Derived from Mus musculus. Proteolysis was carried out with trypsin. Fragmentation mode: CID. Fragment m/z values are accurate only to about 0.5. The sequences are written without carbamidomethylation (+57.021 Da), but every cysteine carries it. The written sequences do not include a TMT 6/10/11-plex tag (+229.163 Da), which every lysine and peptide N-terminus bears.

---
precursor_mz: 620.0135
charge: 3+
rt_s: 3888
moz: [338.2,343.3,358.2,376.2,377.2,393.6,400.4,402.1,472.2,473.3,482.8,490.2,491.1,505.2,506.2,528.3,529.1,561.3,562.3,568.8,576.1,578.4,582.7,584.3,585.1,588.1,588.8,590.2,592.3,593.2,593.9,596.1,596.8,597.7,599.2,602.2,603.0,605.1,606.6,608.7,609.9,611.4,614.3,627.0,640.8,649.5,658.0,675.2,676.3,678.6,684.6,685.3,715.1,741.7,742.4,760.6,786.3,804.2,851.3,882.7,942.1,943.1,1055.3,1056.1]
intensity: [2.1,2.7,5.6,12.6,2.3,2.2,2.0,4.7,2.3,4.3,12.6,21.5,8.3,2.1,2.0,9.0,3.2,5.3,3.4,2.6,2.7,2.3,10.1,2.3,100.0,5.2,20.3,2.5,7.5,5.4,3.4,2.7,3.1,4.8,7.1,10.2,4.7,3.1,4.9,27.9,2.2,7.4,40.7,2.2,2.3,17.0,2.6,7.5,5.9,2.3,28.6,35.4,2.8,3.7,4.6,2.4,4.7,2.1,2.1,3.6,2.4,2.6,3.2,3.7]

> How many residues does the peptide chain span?
It has 12 residues.

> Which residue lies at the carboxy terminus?
Lysine, i.e. K.

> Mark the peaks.
precursor-H2O+++ 614.3 | b10++ 685.3 | y2 490.2 | b9++ or b4-H2O 649.5 | y1 376.2 | b7++ 528.3 | y2 13C 491.1 | y4 675.2 | y3 561.3 | b1 343.3 | y1 13C 377.2

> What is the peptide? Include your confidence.
LPNLDCIQNANK
Match confidence: 99%

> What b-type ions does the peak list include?
b1, b7 and b10.

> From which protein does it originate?
E3 ubiquitin-protein ligase UBR5 (Ubr5, Q80TP3), residues 2303 to 2314.